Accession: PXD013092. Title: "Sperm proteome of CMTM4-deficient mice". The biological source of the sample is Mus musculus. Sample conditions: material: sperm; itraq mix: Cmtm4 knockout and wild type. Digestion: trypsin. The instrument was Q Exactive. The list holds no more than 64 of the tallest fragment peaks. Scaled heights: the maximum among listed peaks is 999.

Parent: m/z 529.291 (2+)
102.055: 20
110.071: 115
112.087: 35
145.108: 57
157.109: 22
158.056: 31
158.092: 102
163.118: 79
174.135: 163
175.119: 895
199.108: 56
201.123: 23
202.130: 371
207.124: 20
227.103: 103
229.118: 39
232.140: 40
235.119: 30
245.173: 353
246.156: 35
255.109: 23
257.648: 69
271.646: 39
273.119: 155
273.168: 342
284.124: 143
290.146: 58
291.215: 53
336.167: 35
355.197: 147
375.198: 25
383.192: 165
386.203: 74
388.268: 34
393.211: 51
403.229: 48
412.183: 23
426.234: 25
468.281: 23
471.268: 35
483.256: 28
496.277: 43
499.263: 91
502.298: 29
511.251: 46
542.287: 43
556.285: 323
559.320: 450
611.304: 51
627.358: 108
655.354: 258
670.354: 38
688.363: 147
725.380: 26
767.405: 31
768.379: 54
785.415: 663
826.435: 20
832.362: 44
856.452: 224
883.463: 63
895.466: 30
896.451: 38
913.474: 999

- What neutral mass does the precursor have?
  1056.567 Da; that is (m/z − 1.00728) times 2.

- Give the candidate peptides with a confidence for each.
  (+144.10)-GAPEGVIDR (near certain, 99%)

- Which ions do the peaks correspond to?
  {"imm E": 102.06, "imm R-NH3": 112.09, "whole tag": 145.11, "y(1)-H2O": 157.11, "y(1)-NH3": 158.09, "a(1)": 174.14, "y(1)": 175.12, "internal-PE-CO": 199.11, "internal-ID-CO": 201.12, "b(1)": 202.13, "internal-PE": 227.10, "internal-ID": 229.12, "a(2)": 245.17, "y(2)-NH3": 273.12, "b(2)": 273.17, "internal-PEG": 284.12, "y(2)": 290.15, "internal-PEGV": 383.19, "y(3)-NH3": 386.20, "y(7)++": 393.21, "y(3)": 403.23, "a(4)": 471.27, "internal-PEGVI": 496.28, "b(4)": 499.26, "y(4)": 502.30, "b(5)": 556.29, "y(5)": 559.32, "internal-PEGVID": 611.30, "a(6)": 627.36, "b(6)": 655.35, "y(6)-H2O": 670.35, "y(6)": 688.36, "y(7)-H2O": 767.41, "y(7)": 785.42, "y(8)": 856.45, "b(8)": 883.46}

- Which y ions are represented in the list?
  y1, y2, y3, y4, y5, y6, y7 and y8.

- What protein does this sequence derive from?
  Sarcoplasmic/endoplasmic reticulum calcium ATPase 1 (Atp2a1, Q8R429), residues 516 to 524 (not unique: other genes encoding it, 1).